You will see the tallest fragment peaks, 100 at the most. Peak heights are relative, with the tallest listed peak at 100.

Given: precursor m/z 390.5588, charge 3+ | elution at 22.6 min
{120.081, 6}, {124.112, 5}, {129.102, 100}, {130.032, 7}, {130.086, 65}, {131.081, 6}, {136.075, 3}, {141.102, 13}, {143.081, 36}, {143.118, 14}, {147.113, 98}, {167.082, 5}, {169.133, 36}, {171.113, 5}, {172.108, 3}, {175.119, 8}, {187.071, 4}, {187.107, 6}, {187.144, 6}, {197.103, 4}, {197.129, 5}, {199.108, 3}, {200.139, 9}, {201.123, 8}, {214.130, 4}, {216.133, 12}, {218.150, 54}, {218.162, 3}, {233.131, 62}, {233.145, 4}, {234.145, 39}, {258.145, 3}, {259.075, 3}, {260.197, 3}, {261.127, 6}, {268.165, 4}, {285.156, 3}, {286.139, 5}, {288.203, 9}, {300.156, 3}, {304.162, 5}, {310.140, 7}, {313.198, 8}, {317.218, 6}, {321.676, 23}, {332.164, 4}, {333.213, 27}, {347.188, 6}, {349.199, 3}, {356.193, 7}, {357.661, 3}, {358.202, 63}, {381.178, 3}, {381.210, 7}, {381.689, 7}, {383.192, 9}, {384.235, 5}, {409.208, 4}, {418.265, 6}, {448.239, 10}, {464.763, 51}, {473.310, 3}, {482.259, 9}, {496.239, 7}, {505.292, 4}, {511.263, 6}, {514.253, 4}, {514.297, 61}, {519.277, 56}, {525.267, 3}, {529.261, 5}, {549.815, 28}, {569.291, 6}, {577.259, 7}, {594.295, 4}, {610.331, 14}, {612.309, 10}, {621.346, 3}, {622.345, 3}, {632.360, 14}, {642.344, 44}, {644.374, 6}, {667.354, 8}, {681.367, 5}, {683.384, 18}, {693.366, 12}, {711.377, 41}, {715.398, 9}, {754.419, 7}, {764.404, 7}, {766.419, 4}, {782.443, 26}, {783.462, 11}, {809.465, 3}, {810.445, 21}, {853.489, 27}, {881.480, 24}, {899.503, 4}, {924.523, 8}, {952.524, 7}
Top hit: AAVGRPAETVAK (very high)
Formula: C50H88N16O16; Share of listed intensity explained: 45%; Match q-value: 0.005; Residues whose order the peaks leave open: G4-R5, P6-E8
Matched peaks:
y1-H2O: 129.10
y1-NH3: 130.09
b2: 143.08
y1: 147.11
y2-H2O: 200.14
y2-NH3: 201.12
y2: 218.15
int VGR: 313.20
y3: 317.22
y7-H2O^2: 349.20
y7^2: 358.20
int AVGR: 384.24
y4: 418.27
y9^2: 464.76
y10-H2O^2: 505.29
y10^2: 514.30
y11^2: 549.82
int PAETVA: 569.29
y7: 715.40
y8-H2O: 853.49
a10: 924.52
b10: 952.52
Probable second peptide in the scan: M[Oxidation]IADVSK [z=2] - y2 234.15, b2 261.13, b3 332.16, y3 333.21, y4 448.24, y5 519.28, y6 632.36

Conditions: This sample is of Marchantia polymorpha origin. Proteolysis: trypsin. Instrument = Orbitrap Exploris 480; fragmentation = HCD.